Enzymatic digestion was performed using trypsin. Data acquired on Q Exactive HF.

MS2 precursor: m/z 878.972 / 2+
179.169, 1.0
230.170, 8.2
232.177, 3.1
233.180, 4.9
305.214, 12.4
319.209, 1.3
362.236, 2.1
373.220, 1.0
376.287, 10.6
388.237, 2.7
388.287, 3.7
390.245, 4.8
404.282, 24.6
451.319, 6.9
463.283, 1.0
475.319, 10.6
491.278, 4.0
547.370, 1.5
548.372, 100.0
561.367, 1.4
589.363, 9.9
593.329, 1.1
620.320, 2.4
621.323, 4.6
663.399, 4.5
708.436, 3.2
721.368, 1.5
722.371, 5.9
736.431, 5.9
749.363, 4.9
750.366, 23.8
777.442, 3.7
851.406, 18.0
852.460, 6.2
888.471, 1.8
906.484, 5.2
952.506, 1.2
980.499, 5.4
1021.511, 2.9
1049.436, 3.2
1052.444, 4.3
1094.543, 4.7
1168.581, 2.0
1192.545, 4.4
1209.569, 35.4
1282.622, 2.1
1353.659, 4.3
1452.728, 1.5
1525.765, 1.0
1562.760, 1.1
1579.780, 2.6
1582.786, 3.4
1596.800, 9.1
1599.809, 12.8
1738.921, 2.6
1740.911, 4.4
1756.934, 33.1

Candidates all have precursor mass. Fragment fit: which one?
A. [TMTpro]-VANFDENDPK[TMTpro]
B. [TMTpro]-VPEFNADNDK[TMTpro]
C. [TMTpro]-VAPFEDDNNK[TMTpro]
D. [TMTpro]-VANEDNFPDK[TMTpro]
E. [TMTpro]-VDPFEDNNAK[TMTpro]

Best fit: A
Matches (b and y ions) = 16 for A, 5 for B, 5 for C, 9 for D and 3 for E.

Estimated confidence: 0.99
Peaks accounted for:
548.372,y2
1209.569,b8
1756.934,parent
404.282,b1
305.214,cleaved tag
376.287,a1
475.319,b2
589.363,b3
451.319,y1
736.431,b4
980.499,b6
906.484,y5
1094.543,b7
663.399,y3
1192.545,b8-NH3
1353.659,y9
777.442,y4
708.436,a4
1021.511,y6
1282.622,y8
1168.581,y7
888.471,y5-H2O
561.367,a3
952.506,a6